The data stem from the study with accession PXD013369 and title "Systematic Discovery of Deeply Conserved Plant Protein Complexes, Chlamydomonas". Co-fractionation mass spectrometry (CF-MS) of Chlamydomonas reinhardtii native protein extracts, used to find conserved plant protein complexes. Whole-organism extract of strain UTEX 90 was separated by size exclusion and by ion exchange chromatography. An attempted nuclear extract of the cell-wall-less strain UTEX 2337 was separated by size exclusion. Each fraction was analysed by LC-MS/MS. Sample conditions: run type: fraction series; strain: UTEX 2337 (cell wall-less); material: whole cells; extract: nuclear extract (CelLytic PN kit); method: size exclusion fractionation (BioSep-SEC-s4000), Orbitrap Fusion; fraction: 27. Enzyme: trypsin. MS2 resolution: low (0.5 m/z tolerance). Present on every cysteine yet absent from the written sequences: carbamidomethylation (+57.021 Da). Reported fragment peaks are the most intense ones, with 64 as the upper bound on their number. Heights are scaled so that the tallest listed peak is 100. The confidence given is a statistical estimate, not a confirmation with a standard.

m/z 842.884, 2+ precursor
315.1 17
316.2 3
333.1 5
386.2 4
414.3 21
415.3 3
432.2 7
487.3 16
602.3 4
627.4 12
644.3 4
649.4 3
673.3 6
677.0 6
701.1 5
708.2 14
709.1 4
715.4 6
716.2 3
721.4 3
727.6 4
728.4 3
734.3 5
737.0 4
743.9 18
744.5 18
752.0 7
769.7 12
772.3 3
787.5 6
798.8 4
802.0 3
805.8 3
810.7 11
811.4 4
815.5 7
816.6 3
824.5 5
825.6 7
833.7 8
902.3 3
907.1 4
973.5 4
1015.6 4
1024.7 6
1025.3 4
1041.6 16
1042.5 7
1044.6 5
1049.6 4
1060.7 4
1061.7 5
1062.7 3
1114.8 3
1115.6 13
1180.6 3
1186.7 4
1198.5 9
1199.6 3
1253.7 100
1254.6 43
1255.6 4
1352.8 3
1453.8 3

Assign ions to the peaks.
y5 (487.3) | y6 +D (602.3) | y7 +A (673.3) | y8 +A (744.5) | y9 +A (815.5) | y11 +PE (1041.6) | y13 +PD (1253.7) | y13^2+ (627.4) | y14 +V (1352.8) | y14^2+ (677.0) | b3 +CAT (333.1) | b4 +V (432.2) | b6 +PD (644.3) | b12 (1198.5) | b3-H2O (315.1) | b4-H2O (414.3) | b12-H2O (1180.6) | parent-H2O^2+ (833.7) | b4-H2O isotope (415.3) | y9 isotope (816.6) | y11 isotope (1042.5) | b12 isotope (1199.6) | y13 isotope (1254.6)

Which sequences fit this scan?
* CATVPDPEAAADPASGR	0.99

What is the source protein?
mRNA guanylyltransferase (CHLRE_08g376700v5, A0A2K3DHR0), residues 532 to 548 (shared; other genes: 1).

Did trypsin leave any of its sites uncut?
There are none.

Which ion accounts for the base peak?
At m/z 1253.7: y13, corresponding to the last 13 residues (PDPEAAADPASGR), charge 1+.